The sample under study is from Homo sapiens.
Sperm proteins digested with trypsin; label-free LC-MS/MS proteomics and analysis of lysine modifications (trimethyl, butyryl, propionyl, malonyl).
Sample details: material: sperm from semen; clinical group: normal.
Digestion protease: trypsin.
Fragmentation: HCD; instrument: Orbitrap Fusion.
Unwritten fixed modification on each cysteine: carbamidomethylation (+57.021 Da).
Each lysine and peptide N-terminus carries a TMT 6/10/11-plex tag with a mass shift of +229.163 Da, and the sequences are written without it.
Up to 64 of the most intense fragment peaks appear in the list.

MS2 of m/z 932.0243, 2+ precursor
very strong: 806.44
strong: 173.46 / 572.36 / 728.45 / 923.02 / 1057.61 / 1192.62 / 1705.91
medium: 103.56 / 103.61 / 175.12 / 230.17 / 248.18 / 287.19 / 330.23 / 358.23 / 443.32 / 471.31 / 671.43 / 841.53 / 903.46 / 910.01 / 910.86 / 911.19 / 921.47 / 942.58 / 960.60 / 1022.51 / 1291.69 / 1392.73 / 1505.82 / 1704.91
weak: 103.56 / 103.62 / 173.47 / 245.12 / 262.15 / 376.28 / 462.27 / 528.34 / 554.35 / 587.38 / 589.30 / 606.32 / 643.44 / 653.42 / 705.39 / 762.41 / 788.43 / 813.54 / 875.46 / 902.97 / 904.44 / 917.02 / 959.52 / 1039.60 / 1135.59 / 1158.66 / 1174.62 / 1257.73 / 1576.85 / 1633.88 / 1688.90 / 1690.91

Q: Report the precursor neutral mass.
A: From (m/z − 1.00728) × 2 we get 1862.034 Da.

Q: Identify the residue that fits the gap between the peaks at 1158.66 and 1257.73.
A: The gap comes to 99.07. The residue that fits is valine (V), residue mass 99.07.

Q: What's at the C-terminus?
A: Arginine [R].

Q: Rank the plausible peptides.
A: GALTVGITN[Deamidated]TVGSSISR (confidence 99%)

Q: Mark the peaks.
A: 175.12 = y1 | 262.15 = y2 | 462.27 = y4 | 606.32 = y6 | 705.39 = y7 | 806.44 = y8 | 921.47 = y9 | 1022.51 = y10 | 1135.59 = y11 | 1192.62 = y12 | 1291.69 = y13 | 1392.73 = y14 | 1505.82 = y15 | 1576.85 = y16 | 287.19 = b1 | 358.23 = b2 | 471.31 = b3 | 572.36 = b4 | 671.43 = b5 | 728.45 = b6 | 841.53 = b7 | 942.58 = b8 | 1057.61 = b9 | 1158.66 = b10 | 1257.73 = b11 | 245.12 = y2-NH3 | 589.30 = y6-NH3 | 788.43 = y8-H2O | 903.46 = y9-H2O | 904.44 = y9-NH3 | 1174.62 = y12-H2O | 554.35 = b4-H2O | 653.42 = b5-H2O | 1039.60 = b9-H2O | 330.23 = a2 | 443.32 = a3 | 643.44 = a5 | 813.54 = a7 | 923.02 = precursor-H2O^2 | 230.17 = whole tag

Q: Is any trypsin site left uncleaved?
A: None were missed.

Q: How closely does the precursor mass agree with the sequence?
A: The calculated m/z comes out at 932.0229, for an error of +1.5 ppm.

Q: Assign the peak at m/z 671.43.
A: Ion b5 is the peak at m/z 671.43: the first 5 residues (GALTV), charge 1+.

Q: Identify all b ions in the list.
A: b1, b2, b3, b4, b5, b6, b7, b8, b9, b10 and b11.